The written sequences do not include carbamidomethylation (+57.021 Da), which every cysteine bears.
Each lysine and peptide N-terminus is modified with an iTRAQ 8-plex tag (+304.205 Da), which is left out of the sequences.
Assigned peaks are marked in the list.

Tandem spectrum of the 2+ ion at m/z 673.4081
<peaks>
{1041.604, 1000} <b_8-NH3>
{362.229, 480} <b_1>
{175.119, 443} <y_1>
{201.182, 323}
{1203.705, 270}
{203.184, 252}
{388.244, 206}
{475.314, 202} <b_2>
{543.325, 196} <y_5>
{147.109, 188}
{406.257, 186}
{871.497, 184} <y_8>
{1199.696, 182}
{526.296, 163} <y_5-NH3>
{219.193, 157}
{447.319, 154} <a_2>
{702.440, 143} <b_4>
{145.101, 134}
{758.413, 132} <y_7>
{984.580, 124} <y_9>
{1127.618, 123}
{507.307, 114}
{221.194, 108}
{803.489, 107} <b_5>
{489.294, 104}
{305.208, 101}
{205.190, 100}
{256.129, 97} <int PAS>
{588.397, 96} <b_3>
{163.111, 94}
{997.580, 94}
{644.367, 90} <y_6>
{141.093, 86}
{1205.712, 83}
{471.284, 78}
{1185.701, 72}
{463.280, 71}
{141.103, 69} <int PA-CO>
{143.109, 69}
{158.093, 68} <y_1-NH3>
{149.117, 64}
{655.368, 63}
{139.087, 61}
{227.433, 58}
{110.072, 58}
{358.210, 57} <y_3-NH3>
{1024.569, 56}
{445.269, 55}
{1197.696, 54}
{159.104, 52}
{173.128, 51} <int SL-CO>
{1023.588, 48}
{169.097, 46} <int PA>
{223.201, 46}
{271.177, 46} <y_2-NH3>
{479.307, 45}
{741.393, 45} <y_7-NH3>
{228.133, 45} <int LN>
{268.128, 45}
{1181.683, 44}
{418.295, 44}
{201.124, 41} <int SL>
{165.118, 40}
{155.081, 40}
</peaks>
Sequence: GLLNTPASLR - very high
Modifications: only the fixed ones | Formula: C52[13C]7H104N17[15N]O17 | Calculated mass: 1344.8032 Da | Precursor error: -1.2 ppm | Share of listed intensity explained: 50% | Backbone bonds with an ion: 6 of 9 | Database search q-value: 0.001 | Source protein: CD200 molecule (CD200, A0A452G870) | Position in protein: 46-55 | Taxon: Capra hircus | Observed mass: 1344.802 Da | Order not shown by the fragments: P6-L9

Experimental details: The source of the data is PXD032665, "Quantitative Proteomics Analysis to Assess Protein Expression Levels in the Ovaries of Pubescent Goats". The origin of the sample is Capra hircus. Recorded for this sample: strain: Anhui white goat; material: ovary; itraq mix: prepubertal and pubertal ovaries. Proteolysis: trypsin. The measurements were made on Q Exactive HF.